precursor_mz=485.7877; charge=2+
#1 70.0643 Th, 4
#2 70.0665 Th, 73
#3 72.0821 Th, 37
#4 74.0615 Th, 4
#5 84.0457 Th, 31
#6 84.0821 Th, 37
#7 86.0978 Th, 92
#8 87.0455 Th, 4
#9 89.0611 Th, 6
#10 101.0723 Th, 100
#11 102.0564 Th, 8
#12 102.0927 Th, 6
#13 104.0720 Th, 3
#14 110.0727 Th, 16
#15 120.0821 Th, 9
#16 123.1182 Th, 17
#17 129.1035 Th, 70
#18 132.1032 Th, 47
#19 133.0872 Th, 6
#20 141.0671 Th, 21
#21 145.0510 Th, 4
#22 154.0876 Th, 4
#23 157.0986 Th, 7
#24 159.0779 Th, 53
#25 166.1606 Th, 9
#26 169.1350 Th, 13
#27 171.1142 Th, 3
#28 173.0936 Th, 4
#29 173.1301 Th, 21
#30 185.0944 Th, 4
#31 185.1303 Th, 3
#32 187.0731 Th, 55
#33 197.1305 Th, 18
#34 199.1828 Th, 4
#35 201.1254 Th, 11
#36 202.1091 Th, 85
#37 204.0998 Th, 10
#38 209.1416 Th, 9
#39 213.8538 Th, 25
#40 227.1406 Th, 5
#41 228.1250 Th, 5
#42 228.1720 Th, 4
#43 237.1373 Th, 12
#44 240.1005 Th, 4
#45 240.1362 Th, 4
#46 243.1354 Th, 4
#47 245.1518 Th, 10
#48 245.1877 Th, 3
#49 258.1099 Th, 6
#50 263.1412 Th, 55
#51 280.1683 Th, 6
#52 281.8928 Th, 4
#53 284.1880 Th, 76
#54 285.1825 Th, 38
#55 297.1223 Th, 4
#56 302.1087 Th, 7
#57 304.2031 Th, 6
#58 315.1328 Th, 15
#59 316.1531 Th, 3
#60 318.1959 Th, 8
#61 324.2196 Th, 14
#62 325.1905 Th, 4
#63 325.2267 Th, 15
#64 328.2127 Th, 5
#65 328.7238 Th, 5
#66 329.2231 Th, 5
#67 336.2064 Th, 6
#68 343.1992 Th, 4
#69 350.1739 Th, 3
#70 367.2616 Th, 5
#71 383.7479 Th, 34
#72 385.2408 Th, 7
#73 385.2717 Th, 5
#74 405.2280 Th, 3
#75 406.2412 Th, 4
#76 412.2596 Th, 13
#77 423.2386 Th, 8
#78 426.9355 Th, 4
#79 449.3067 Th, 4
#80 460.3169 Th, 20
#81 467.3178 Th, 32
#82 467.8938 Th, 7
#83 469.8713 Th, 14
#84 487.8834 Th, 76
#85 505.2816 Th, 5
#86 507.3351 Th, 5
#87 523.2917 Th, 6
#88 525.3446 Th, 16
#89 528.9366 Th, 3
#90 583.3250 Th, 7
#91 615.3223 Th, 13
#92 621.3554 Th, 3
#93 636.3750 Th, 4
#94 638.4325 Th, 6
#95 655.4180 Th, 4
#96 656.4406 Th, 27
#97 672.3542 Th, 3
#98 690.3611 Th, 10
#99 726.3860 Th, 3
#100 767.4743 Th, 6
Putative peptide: GEQPVKSLL, 98%
Chemical formula: C43H75N11O14; Mass error: +11.7 ppm; Bonds covered: 5 of 8; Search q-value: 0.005; Protein match: Phosphoribosylformylglycinamidine synthase (PFAS, O15067)
Annotated peaks: 70.0643 is Imm-P; 72.0821 is Imm-V; 84.0457 is Imm-E-H2O; 84.0821 is Imm-K-NH3; 86.0978 is Imm-L/I; 101.0723 is Imm-Q; 102.0564 is Imm-E; 132.1032 is y1; 159.0779 is a2; 187.0731 is b2; 245.1877 is y2; 297.1223 is b3-H2O; 315.1328 is b3; 325.1905 is internal QPV; 325.2267 is internal PVK; 328.7238 is y6 2+; 329.2231 is internal KSL; 383.7479 is y7-H2O 2+; 412.2596 is internal PVKS; 460.3169 is y4; 525.3446 is internal PVKSL; 638.4325 is y6-H2O; 656.4406 is y6; 726.3860 is b7; 767.4743 is y7-NH3

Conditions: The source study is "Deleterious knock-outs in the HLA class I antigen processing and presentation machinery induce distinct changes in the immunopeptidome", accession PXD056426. Taxonomy: Homo sapiens. Sample details: strain: HAP1; material: cultured cells; extract: HLA class I immunopeptides (W6/32 immunoprecipitation). Keep in mind that nobody digested this sample with a protease before measuring it. MS2 spectra: HCD, acquired on Q Exactive HF.